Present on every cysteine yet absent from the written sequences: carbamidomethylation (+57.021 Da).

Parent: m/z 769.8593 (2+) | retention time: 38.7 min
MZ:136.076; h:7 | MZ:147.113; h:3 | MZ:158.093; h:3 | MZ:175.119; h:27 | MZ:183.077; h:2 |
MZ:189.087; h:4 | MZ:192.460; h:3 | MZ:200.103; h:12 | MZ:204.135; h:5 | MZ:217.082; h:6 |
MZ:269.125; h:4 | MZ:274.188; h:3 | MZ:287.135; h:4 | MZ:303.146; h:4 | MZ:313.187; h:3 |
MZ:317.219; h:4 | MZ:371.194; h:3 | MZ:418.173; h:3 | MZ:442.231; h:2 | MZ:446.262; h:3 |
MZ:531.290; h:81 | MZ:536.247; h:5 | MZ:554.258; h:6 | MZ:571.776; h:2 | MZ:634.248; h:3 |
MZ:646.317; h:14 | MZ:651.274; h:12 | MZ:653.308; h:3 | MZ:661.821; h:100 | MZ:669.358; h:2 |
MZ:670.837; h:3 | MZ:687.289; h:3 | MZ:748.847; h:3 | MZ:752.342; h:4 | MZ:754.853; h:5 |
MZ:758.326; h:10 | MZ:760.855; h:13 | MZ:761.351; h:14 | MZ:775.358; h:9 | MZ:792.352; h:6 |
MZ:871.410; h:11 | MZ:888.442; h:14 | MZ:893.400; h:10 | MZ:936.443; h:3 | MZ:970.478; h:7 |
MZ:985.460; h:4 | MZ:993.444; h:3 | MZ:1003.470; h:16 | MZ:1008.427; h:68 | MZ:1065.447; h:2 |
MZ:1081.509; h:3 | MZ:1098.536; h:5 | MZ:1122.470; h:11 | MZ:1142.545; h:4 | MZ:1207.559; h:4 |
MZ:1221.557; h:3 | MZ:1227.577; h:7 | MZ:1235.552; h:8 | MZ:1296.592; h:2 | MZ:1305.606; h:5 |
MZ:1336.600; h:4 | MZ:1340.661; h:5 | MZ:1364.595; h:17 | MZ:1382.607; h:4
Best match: SEYRDLEDGGLER, 0.99
PTMs: none
Precursor error: +2.1 ppm
Intensity explained: 79%
Measured neutral mass: 1537.704 Da
Assignments:
175.119,y1 +R
531.290,y5
646.317,y6 +D
775.358,y7 +E
888.442,y8 +L
1003.470,y9 +D
661.821,y11^2 +YR
217.082,b2 +SE
536.247,b4 +YR
651.274,b5 +D
893.400,b7 +LE
1008.427,b8 +D
1065.447,b9 +G
1122.470,b10 +G
1235.552,b11 +L
1364.595,b12 +E
158.093,y1-NH3
287.135,y2-NH3
758.326,y7-NH3
871.410,y8-NH3
985.460,y9-H2O
1142.545,y10-NH3
571.776,y10-NH3^2
1305.606,y11-NH3
653.308,y11-NH3^2
634.248,b5-NH3
189.087,a2
1207.559,a11
1336.600,a12
760.855,precursor-H2O^2
761.351,precursor-NH3^2
136.076,imm. Y

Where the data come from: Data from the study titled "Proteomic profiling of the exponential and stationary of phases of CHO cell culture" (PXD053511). The specimen is from Cricetulus griseus. Experimental condition: strain: CHO-K1GS (non-antibody producing); material: cell pellet; medium: CD FortiCHO with 4 mM L-glutamine; treatment: cycloheximide before harvest; dose: 100 µg/ml for 5 min; time: 96 h (exponential phase). Proteolytic enzyme: trypsin. Precursors were fragmented using HCD; instrument: Orbitrap Eclipse.